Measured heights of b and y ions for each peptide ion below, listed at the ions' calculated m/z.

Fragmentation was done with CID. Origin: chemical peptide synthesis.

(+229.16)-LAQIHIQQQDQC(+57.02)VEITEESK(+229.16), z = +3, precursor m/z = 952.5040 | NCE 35
822.441 : 100% y5; 846.938 : 80% b12(2+); 1017.536 : 65% b15(2+); 1064.567 : 64% y7
960.994 : 63% b14(2+); 896.472 : 52% b13(2+); 702.893 : 46% b10(2+); 792.493 : 42% b5
935.525 : 39% y6; 766.923 : 37% b11(2+); 1197.102 : 36% b18(2+); 592.350 : 32% y3
905.577 : 32% b6; 1163.636 : 30% y8; 463.308 : 29% y2; 721.393 : 27% y4
645.380 : 26% b9(2+); 1132.581 : 23% b17(2+); 1323.666 : 22% y9; 655.434 : 21% b4
1068.059 : 20% b16(2+); 542.350 : 18% b3; 581.351 : 18% b8(2+); 1240.618 : 18% b19(2+)
376.276 : 16% y1; 1033.636 : 13% b7; 1566.752 : 13% y11; 453.292 : 12% b6(2+)
517.321 : 11% b7(2+); 847.909 : 11% y12(2+); 1289.753 : 11% b9; 911.938 : 10% y13(2+)
1161.694 : 10% b8; 1451.725 : 10% y10; 396.750 : 8% b5(2+); 582.321 : 8% y8(2+)
1101.039 : 8% y16(2+); 1404.780 : 8% b10; 343.254 : 7% b1; 414.291 : 5% b2
1032.510 : 5% y15(2+); 1694.810 : 4% y12; 975.967 : 3% y14(2+); 411.724 : 2% y5(2+)
726.366 : 2% y10(2+); 1157.581 : 2% y17(2+); 1221.610 : 2% y18(2+); 1532.838 : 2% b11
1791.937 : 2% b13; 1822.869 : 2% y13; 1257.129 : 1% y19(2+); 1950.928 : 1% y14

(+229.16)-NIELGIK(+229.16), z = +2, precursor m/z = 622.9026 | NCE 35
586.340 : 100% b3; 546.381 : 85% y3; 659.465 : 81% y4; 788.508 : 77% y5
376.276 : 67% y1; 344.213 : 64% b1; 699.424 : 50% b4; 457.297 : 45% b2
756.445 : 44% b5; 869.529 : 40% b6; 901.592 : 40% y6; 489.360 : 21% y2
451.300 : 4% y6(2+); 330.236 : 2% y4(2+)

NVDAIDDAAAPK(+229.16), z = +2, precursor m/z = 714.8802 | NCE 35
473.328 : 100% y2; 956.432 : 71% b10; 544.366 : 29% y3; 885.395 : 20% b9
615.403 : 15% y4; 657.859 : 9% y11(2+); 686.440 : 9% y5; 916.494 : 8% y7
814.358 : 7% b8; 376.276 : 6% y1; 1053.485 : 5% b11; 458.750 : 4% y7(2+)
513.267 : 4% b5; 608.325 : 4% y10(2+); 400.183 : 3% b4; 801.467 : 3% y6
329.146 : 2% b3; 515.293 : 2% y8(2+); 550.811 : 2% y9(2+); 628.294 : 2% b6
743.321 : 2% b7; 1100.615 : 2% y9; 401.237 : 1% y6(2+); 1029.578 : 1% y8
1215.642 : 1% y10

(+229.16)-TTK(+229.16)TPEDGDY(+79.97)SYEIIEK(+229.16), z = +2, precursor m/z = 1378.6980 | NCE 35
1231.693 : 100% b7; 1525.703 : 81% y10; 1213.593 : 21% y16(2+); 890.571 : 17% b4
1403.742 : 16% b9; 1866.825 : 16% y13; 1353.654 : 14% y8; 789.523 : 11% b3
1116.667 : 10% b6; 1288.715 : 7% b8; 505.318 : 6% y2; 618.402 : 6% y3
731.486 : 6% y4; 1640.729 : 5% y11; 1070.000 : 4% b14(2+); 1191.064 : 4% b16(2+)
1967.872 : 4% y14; 1023.592 : 3% y6; 1110.624 : 3% y7; 1769.772 : 3% y12
860.529 : 2% y5; 1163.069 : 2% y15(2+); 702.375 : 1% b9(2+); 987.624 : 1% b5
1013.458 : 1% b13(2+); 1126.542 : 1% b15(2+); 1468.681 : 1% y9; 1896.867 : 1% b12

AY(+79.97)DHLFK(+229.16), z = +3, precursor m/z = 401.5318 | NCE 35
567.160 : 100% b4; 523.344 : 95% y2; 376.276 : 66% y1; 444.761 : 34% y5(2+)
566.276 : 33% y6(2+); 340.626 : 32% b5(2+); 318.718 : 18% y3(2+); 680.244 : 13% b5
315.074 : 10% b2; 284.084 : 9% b4(2+); 387.247 : 9% y4(2+); 262.176 : 8% y2(2+)
636.428 : 7% y3; 414.160 : 5% b6(2+); 430.101 : 2% b3

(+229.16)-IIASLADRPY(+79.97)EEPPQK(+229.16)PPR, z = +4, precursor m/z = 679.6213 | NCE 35
524.827 : 100% y7(2+); 834.416 : 100% b12(2+); 601.643 : 63% y12(3+); 535.332 : 41% b8(2+)
823.911 : 40% y11(2+); 783.087 : 24% b16(3+); 854.541 : 20% y5; 913.556 : 20% b7
769.895 : 14% b11(2+); 791.744 : 12% y18(3+); 476.301 : 11% y6(2+); 369.224 : 9% y3
549.610 : 9% y11(3+); 653.869 : 9% y9(2+); 727.492 : 9% b5; 614.407 : 8% b4
343.254 : 7% b1; 589.348 : 7% y8(2+); 639.986 : 7% y13(3+); 775.384 : 7% y10(2+)
798.529 : 7% b6; 815.438 : 7% b17(3+); 527.375 : 6% b3; 456.338 : 5% b2
847.789 : 5% b18(3+); 1048.646 : 5% y7; 951.594 : 4% y6; 427.774 : 3% y5(2+)
726.482 : 3% y4; 754.049 : 3% y17(3+); 1069.657 : 3% b8; 517.259 : 2% y10(3+)
583.858 : 2% b9(2+); 701.359 : 2% y15(3+); 730.370 : 2% y16(3+); 901.961 : 2% y12(2+)
931.469 : 2% b14(2+); 995.498 : 2% b15(2+); 272.172 : 1% y2; 882.942 : 1% b13(2+)
1051.535 : 1% y15(2+)

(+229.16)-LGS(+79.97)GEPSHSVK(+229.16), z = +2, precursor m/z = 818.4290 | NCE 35
786.467 : 100% y5; 883.520 : 47% y6; 753.338 : 41% b5; 1069.584 : 24% y8
630.795 : 17% b10(2+); 376.276 : 13% y1; 562.376 : 10% y3; 475.344 : 5% y2
699.435 : 5% y4; 343.254 : 3% b1; 400.276 : 3% b2; 1012.562 : 3% y7
1260.582 : 3% b10; 1074.482 : 2% b8; 618.795 : 1% y9(2+); 1161.514 : 1% b9
1236.582 : 1% y9

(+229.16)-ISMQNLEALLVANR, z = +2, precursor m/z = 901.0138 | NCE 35
1458.773 : 100% y13; 756.473 : 65% y7; 1045.555 : 57% b7; 803.428 : 53% b5
1116.592 : 44% b8; 1229.676 : 40% b9; 1112.642 : 36% y10; 343.254 : 35% b1
689.385 : 34% b4; 1441.829 : 32% b11; 885.515 : 30% y8; 1240.701 : 30% y11
1342.760 : 30% b10; 430.286 : 27% b2; 998.599 : 26% y9; 561.327 : 24% b3
1371.741 : 23% y12; 916.512 : 21% b6; 459.267 : 19% y4; 572.352 : 18% y5
685.436 : 17% y6; 360.199 : 11% y3; 1626.909 : 11% b13; 1512.866 : 7% b12
686.374 : 4% y12(2+); 289.162 : 3% y2; 556.825 : 1% y10(2+)

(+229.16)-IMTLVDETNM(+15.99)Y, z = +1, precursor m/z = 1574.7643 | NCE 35
902.522 : 100% b6; 1031.564 : 52% b7; 787.495 : 42% b5; 1246.655 : 40% b9
1393.690 : 37% b10; 1132.612 : 33% b8; 688.427 : 28% b4; 575.342 : 13% b3
474.295 : 5% b2; 788.277 : 4% y6; 1232.517 : 4% y10

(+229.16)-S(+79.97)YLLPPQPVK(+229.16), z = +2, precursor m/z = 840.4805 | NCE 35
894.561 : 100% y6; 786.400 : 70% b4; 673.316 : 11% b3; 572.397 : 9% y3
1007.645 : 7% y7; 376.276 : 5% y1; 797.508 : 4% y5; 1108.564 : 3% b7
1283.792 : 3% y9; 397.169 : 2% b1; 700.456 : 2% y4; 1120.729 : 2% y8
1304.685 : 2% b9

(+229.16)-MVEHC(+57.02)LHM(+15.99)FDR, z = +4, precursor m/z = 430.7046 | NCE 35
568.781 : 100% b7(2+); 377.832 : 62% y8(3+); 379.523 : 50% b7(3+); 497.715 : 50% y7(2+)
515.900 : 50% b10(3+); 566.245 : 50% y8(2+); 589.322 : 50% b3; 292.628 : 38% y4(2+)
363.694 : 38% b4(2+); 361.211 : 25% b1; 437.214 : 25% y3; 460.279 : 25% b2
500.251 : 25% b6(2+); 584.250 : 25% y4; 175.119 : 12% y1; 417.700 : 12% y6(2+)
443.709 : 12% b5(2+)

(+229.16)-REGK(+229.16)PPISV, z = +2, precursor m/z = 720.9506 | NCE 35
618.895 : 100% b7(2+); 662.411 : 57% b8(2+); 512.308 : 45% y5; 929.593 : 38% b4
465.300 : 23% b4(2+); 926.587 : 21% y7; 386.271 : 15% b1; 513.827 : 12% b5(2+)
515.314 : 12% b2; 1055.630 : 12% y8; 562.353 : 11% b6(2+); 415.255 : 4% y4
572.335 : 3% b3; 869.566 : 2% y6; 1026.646 : 1% b5

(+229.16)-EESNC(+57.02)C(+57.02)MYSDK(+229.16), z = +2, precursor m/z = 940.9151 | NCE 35
1505.554 : 100% b10; 376.276 : 77% y1; 741.398 : 31% y4; 1393.575 : 28% y9
578.335 : 26% y3; 1140.432 : 23% b7; 1303.495 : 23% b8; 488.255 : 22% b2
1192.500 : 19% y7; 1522.617 : 19% y10; 689.330 : 17% b4; 1032.469 : 17% y6
359.213 : 16% b1; 1009.392 : 15% b6; 872.439 : 14% y5; 849.361 : 12% b5
1306.543 : 11% y8; 575.287 : 10% b3; 491.303 : 8% y2; 1390.527 : 8% b9